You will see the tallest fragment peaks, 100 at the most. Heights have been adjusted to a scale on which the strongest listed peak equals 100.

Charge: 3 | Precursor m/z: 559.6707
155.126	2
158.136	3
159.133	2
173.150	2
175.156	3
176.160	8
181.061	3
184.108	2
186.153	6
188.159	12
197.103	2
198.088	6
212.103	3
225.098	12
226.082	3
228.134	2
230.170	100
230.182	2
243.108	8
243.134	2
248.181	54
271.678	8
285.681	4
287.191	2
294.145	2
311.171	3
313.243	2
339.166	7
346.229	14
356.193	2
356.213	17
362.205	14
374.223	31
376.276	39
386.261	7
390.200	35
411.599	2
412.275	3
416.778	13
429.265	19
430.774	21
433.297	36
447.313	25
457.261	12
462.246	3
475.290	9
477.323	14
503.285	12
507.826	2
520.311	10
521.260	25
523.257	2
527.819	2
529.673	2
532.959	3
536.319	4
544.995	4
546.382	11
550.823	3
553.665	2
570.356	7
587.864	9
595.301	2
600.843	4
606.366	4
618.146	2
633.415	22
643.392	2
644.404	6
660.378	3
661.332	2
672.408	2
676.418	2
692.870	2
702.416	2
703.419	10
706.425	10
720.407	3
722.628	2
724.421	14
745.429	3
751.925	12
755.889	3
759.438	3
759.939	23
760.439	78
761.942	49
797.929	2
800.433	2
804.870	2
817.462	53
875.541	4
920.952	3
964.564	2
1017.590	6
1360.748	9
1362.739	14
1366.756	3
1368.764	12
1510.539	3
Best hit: (+229.16)-C(+57.02)IK(+229.16)PNETK(+229.16)
Chance of being right: 99%
Modifications: a TMT 6/10/11-plex tag on the N-terminus, carbamidomethylation on C1, a TMT 6/10/11-plex tag on K3 and a TMT 6/10/11-plex tag on K8 | Molecular formula: C65[13C]12H132N15[15N]3O20S | Precursor mass error: +0.2 ppm | Share of listed intensity explained: 31% | Backbone bonds with an ion: 7 of 7 | Observed mass: 1675.990 Da | Residues the ladder does not order: none
Fragment matches: cleaved tag (230.170), y5 (817.462), y1 (376.276), b1 (390.200), b3²⁺ (430.774), a1 (362.205), y2 (477.323), b2 (503.285), y6²⁺ (587.864), a2 (475.290), y7²⁺ (644.404), b5²⁺ (536.319), y3 (606.366), b6²⁺ (600.843), y4 (720.407), y5-NH3 (800.433), p-H2O³⁺ (553.665)

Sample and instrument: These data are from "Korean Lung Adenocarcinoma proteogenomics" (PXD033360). Sample source (organism): Homo sapiens. Conditions of this sample: material: lung tissue; clinical group: never-smoker lung adenocarcinoma without EGFR or ALK alteration; extract: tryptic peptides, high-pH reversed-phase fraction, global proteome; fraction: 15. Enzymatic digestion was performed using trypsin. Acquisition details: instrument Q Exactive, fragmentation HCD.